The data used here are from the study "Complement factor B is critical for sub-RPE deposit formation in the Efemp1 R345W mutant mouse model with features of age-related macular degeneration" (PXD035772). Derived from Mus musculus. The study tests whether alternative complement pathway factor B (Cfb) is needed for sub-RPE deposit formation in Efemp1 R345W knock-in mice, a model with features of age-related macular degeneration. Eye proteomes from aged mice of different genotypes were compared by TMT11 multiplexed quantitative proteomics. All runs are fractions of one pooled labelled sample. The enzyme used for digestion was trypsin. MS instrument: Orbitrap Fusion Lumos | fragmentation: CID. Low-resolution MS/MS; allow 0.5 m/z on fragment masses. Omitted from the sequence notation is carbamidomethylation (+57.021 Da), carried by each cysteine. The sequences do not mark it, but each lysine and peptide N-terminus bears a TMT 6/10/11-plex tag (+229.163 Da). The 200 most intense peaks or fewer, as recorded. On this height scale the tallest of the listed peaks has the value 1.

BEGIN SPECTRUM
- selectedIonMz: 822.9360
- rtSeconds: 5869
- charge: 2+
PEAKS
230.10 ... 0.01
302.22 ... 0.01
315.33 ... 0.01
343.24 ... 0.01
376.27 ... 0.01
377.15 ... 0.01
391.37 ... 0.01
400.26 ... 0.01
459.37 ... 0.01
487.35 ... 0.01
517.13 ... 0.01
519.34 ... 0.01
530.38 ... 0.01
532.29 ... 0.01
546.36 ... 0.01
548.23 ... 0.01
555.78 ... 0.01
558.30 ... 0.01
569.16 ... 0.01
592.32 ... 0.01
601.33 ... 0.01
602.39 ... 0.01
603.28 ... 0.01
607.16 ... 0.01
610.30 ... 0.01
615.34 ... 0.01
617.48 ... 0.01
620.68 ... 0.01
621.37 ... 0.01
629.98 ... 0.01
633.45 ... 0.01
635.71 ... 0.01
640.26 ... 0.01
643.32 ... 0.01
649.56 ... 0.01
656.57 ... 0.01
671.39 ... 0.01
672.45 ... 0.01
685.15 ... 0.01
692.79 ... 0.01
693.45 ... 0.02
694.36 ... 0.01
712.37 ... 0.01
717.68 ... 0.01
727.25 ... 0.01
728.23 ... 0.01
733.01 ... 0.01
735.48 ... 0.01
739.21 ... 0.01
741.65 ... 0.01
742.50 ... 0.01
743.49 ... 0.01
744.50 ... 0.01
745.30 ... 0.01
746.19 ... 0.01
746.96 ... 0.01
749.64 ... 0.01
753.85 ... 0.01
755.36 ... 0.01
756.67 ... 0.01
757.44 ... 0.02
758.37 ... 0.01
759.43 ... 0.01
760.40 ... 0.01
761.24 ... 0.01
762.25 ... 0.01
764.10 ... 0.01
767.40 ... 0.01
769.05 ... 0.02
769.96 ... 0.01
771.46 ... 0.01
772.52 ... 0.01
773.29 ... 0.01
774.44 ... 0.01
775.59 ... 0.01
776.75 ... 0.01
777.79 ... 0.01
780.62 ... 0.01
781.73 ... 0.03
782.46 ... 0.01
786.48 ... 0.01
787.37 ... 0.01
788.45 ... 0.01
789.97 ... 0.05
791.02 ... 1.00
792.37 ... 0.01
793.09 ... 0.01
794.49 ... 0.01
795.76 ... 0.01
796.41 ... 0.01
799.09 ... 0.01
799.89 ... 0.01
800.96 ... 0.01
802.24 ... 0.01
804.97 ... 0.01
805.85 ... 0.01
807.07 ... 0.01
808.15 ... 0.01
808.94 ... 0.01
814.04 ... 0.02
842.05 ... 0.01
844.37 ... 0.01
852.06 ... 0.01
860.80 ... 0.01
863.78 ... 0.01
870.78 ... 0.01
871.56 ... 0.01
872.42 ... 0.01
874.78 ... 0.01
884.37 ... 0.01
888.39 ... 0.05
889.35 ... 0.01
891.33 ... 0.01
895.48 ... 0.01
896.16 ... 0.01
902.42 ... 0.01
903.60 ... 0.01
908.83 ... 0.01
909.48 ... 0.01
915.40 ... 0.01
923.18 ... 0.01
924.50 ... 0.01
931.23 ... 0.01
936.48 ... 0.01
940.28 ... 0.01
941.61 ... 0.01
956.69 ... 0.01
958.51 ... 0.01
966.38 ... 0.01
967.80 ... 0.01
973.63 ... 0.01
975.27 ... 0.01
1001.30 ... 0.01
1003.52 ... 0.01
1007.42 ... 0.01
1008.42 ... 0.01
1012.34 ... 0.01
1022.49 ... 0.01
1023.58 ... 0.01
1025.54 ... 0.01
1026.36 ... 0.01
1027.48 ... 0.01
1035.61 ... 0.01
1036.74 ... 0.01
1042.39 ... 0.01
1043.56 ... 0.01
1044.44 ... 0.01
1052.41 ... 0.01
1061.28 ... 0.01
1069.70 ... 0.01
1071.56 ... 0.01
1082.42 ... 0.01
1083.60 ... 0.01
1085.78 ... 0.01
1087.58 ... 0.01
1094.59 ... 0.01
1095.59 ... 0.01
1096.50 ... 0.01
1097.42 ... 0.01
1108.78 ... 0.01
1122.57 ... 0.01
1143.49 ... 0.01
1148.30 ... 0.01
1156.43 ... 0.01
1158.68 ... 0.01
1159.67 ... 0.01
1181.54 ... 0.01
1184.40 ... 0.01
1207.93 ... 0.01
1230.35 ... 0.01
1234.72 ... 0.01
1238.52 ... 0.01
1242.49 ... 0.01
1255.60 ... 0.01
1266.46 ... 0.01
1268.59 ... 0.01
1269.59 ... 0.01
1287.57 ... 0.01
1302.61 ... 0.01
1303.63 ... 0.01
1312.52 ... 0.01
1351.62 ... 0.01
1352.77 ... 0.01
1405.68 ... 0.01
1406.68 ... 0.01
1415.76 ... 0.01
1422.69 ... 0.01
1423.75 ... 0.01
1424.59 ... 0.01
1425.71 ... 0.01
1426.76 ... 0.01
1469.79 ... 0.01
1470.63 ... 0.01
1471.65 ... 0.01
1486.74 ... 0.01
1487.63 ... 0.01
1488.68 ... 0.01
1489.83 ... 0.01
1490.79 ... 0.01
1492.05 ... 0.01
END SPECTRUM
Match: LGSAGGTDFSM[Oxidation]K
Confidence: 60%
Close rivals: -
Neutral mass: 1643.857 Da
Annotated peaks: {"757.44": "y4", "758.37": "y4 isotope", "888.39": "b8", "889.35": "b8 isotope"}